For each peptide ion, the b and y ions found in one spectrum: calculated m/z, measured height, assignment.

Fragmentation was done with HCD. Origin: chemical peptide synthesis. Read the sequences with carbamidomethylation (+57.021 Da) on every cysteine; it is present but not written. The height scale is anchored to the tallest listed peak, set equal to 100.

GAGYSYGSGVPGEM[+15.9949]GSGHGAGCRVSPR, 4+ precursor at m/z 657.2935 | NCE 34
129.0659 2 b2
175.1190 3 y1
186.0873 2 b3
272.1717 2 y2
349.1506 1 b4
359.2037 1 y3
366.1858 1 y10³⁺
416.2163 1 y7²⁺
433.2108 1 y13³⁺
436.1827 3 b5
458.2722 1 y4
480.2456 5 y9²⁺
482.2226 2 y14³⁺
525.2368 2 y15³⁺
544.2440 3 y16³⁺
548.7751 3 y10²⁺
576.5948 100 y17³⁺
599.2460 2 b6
609.6177 1 y18³⁺
620.8018 4 y12²⁺
649.3126 17 y13²⁺
657.6355 2 y20³⁺
722.8303 8 y14²⁺
787.3516 3 y15²⁺
815.8623 9 y16²⁺
864.3887 49 y17²⁺
899.3893 1 b10
942.4336 3 y19²⁺
1014.4603 1 y21²⁺

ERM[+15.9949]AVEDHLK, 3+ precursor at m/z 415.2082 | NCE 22
147.1128 6 y1
199.1315 6 y3²⁺
217.0968 4 b3²⁺
252.6154 15 b4²⁺
256.6450 8 y4²⁺
260.1969 6 y2
286.1510 2 b2
302.1496 11 b5²⁺
321.1663 10 y5²⁺
366.6709 2 b6²⁺
370.7005 5 y6²⁺
397.2558 9 y3
406.2191 1 y7²⁺
424.1844 1 b7²⁺
433.1864 8 b3
479.7368 1 y8²⁺
492.7138 10 b8²⁺
504.2235 53 b4
512.2827 25 y4
549.2559 8 b9²⁺
557.7873 2 y9²⁺
603.2919 12 b5
641.3253 100 y5
732.3345 2 b6
740.3937 7 y6
811.4308 1 y7
847.3615 3 b7
984.4203 1 b8

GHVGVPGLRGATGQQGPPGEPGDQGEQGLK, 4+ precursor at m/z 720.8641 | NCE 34
147.1128 11 y1
159.1128 1 y3²⁺
195.0876 100 b2
260.1969 4 y2
274.1530 1 b6²⁺
294.1561 52 b3
317.2183 10 y3
351.1775 44 b4
380.2034 1 y7²⁺
387.2159 3 b13³⁺
429.9021 8 b14³⁺
437.2563 3 b9²⁺
445.2769 12 y4
450.2459 85 b5
472.5883 5 b15³⁺
491.5954 28 b16³⁺
501.2856 9 b11²⁺
514.7540 92 y10²⁺
523.9464 1 b17³⁺
547.2987 2 b6
551.8094 16 b12²⁺
580.3202 16 b13²⁺
604.3202 2 b7
631.3409 36 y6
644.3495 32 b14²⁺
656.3124 6 y13²⁺
704.8388 41 y14²⁺
708.3787 14 b15²⁺
722.0175 3 y22³⁺
733.3495 4 y15²⁺
736.8895 64 b16²⁺
759.3995 15 y7
855.4127 2 b27³⁺
861.4081 1 y17²⁺
862.4530 2 b19²⁺
874.4199 8 b28³⁺
874.4265 8 y8
926.9742 6 b20²⁺
931.4479 16 y9
1028.5007 90 y10
1157.5433 3 y11
1159.6331 1 b13
1214.5648 5 y12
1287.6917 4 b14
1311.6176 23 y13
1408.6703 3 y14
1415.7502 1 b15
1465.6918 1 y15
1472.7717 3 b16

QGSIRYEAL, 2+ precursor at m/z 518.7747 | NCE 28
132.1019 100 y1
186.0873 14 b2
203.1390 70 y2
273.1194 5 b3
332.1816 3 y3
353.1876 1 b6²⁺
386.2034 3 b4
417.7089 8 b7²⁺
453.2274 38 b8²⁺
495.2449 3 y4
542.3045 5 b5
651.3461 36 y5
705.3679 4 b6
764.4301 19 y6
834.4105 30 b7
851.4622 46 y7
905.4476 27 b8
908.4836 49 y8

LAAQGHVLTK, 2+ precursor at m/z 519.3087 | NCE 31
147.1128 42 y1
185.1284 88 b2
248.1605 27 y2
256.1656 15 b3
361.2445 19 y3
384.2242 5 b4
391.7296 21 y7²⁺
427.2481 100 y8²⁺
460.3130 12 y4
462.7667 96 y9²⁺
578.3045 13 b6
597.3719 10 y5
654.3933 71 y6
677.3729 21 b7
782.4519 35 y7
790.4570 12 b8
853.4890 87 y8
891.5047 5 b9
924.5261 27 y9

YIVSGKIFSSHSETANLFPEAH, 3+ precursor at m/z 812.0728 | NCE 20
156.0768 73 y1
227.1139 33 y2
277.1547 71 b2
376.2231 17 b3
453.2092 100 y4
600.2776 51 y5
610.3271 24 b11²⁺
653.8431 24 b12²⁺
676.8151 7 y12²⁺
713.3617 23 y6
718.3644 38 b13²⁺
768.8883 35 b14²⁺
804.4069 52 b15²⁺
827.4046 25 y7
837.3813 16 y15²⁺
861.4283 24 b16²⁺
893.9234 10 y16²⁺
898.4418 19 y8
917.9703 58 b17²⁺
957.9709 12 y17²⁺
986.4816 24 y18²⁺
991.5045 85 b18²⁺
999.4894 27 y9
1029.9976 56 y19²⁺
1079.5319 95 y20²⁺
1104.5522 22 b20²⁺
1128.5320 17 y10
1140.0708 37 b21²⁺
1215.5641 18 y11

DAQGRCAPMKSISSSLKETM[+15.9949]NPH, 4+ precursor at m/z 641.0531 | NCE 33
156.0768 100 y1
187.0713 20 b2
253.1295 98 y2
308.1314 1 y5²⁺
315.1299 4 b3
344.6452 5 b6²⁺
367.1725 9 y3
372.1514 3 b4
380.1638 18 b7²⁺
387.1852 1 y10³⁺
428.6902 18 b8²⁺
436.7002 25 y7²⁺
493.2422 3 y8²⁺
494.2104 2 b9²⁺
514.2078 9 y4
525.5996 6 y14³⁺
528.2525 8 b5
536.7582 4 y9²⁺
558.2579 5 b10²⁺
569.2798 2 y15³⁺
601.6307 8 y16³⁺
601.7739 30 b11²⁺
615.2555 30 y5
623.7902 21 y11²⁺
625.3098 94 y17³⁺
649.6523 16 b18³⁺
658.3159 11 b12²⁺
683.3348 10 b19³⁺
688.2831 9 b6
701.8319 7 b13²⁺
723.8483 35 y13²⁺
732.3466 11 b20³⁺
744.2981 37 y6
749.6942 12 y20³⁺
759.3203 79 b7
770.3610 12 b21³⁺
787.8958 13 y14²⁺
788.8640 13 b15²⁺
792.3803 5 y21³⁺
845.4060 10 b16²⁺
853.4160 5 y15²⁺
856.3730 3 b8
872.3931 16 y7
901.9424 4 y16²⁺
909.4535 4 b17²⁺
987.4135 38 b9
1115.5084 4 b10
1246.5732 2 y11

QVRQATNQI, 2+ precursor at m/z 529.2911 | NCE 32
132.1019 12 y1
228.1343 6 b2
256.6506 1 b4²⁺
260.1605 12 y2
292.1692 4 b5²⁺
342.6930 6 b6²⁺
374.2034 4 y3
384.2354 12 b3
399.7145 33 b7²⁺
463.7438 28 b8²⁺
583.3311 34 b5
684.3787 66 b6
798.4217 100 b7
830.4479 19 y7
926.4802 25 b8
929.5163 2 y8

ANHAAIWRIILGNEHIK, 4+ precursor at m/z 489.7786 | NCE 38
147.1128 100 y1
186.0873 6 b2
199.1315 5 y3²⁺
260.1969 50 y2
323.1462 42 b3
394.1833 31 b4
397.2558 29 y3
460.7461 71 b8²⁺
462.2691 6 y8²⁺
465.2205 25 b5
517.2881 46 b9²⁺
697.3628 22 y6
780.4257 6 b14²⁺
810.4468 8 y7

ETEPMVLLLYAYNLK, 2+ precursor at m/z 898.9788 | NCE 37
147.1128 21 y1
231.0975 19 b2
260.1969 31 y2
360.1401 8 b3
374.2398 66 y3
537.3031 87 y4
588.2334 3 b5
608.3402 79 y5
687.3018 8 b6
771.4036 100 y6
800.3859 3 b7
884.4876 88 y7
997.5717 80 y8
1110.6558 79 y9
1209.7241 28 y10
1340.7646 7 y11
1437.8174 16 y12